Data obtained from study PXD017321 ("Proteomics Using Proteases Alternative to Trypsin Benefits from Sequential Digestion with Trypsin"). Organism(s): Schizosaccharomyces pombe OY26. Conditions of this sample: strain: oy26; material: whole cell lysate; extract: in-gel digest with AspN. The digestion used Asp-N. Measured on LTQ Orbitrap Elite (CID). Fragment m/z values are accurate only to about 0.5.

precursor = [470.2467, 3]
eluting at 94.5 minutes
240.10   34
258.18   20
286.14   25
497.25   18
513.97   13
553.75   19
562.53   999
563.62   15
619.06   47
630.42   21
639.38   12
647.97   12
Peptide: DGIPHVEMRLEL (0.90)
Molecular formula: C61H101N17O19S
Calculated mass: 1407.7180 Da
Explained intensity: 90%
Protein match: UPF0039 protein C11D3.02c (SPAC11D3.02c, Q10081)
Taxon: Schizosaccharomyces pombe
Measured neutral mass: 1407.718 Da
Annotated peaks: y9(2+) = 562.53, y10(2+) = 619.06, b3 = 286.14, b11-H2O(2+) = 630.42, a3 = 258.18